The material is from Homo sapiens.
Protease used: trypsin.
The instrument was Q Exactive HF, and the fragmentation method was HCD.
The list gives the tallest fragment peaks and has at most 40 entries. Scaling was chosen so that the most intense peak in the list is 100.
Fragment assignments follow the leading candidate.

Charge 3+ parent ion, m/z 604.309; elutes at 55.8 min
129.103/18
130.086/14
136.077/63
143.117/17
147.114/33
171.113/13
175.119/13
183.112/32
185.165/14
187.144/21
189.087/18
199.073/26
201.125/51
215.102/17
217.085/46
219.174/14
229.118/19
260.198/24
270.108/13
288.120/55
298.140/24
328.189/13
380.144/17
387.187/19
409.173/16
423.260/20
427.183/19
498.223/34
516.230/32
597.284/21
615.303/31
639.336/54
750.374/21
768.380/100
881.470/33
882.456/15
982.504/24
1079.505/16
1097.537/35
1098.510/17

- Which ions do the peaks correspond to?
  147.114 [y1]; 260.198 [y2]; 423.260 [y3]; 639.336 [y5]; 768.380 [y6]; 881.470 [y7]; 982.504 [y8]; 1097.537 [y9]; 229.118 [b2]; 516.230 [b5]; 615.303 [b6]; 129.103 [y1-H2O]; 130.086 [y1-NH3]; 750.374 [y6-H2O]; 298.140 [b3-H2O]; 427.183 [b4-H2O]; 498.223 [b5-H2O]; 597.284 [b6-H2O]; 201.125 [a2]; 143.117 [internal-AV-CO]; 171.113 [internal-AV]; 215.102 [internal-VD]; 270.108 [internal-SEA-H2O]; 288.120 [internal-SEA]; 380.144 [internal-SEY]; 387.187 [internal-VSEA]; 136.077 [imm Y]

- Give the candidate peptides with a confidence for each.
  EVSEAVVDTLESEYLK, 99%

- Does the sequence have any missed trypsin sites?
  Missed sites: 0.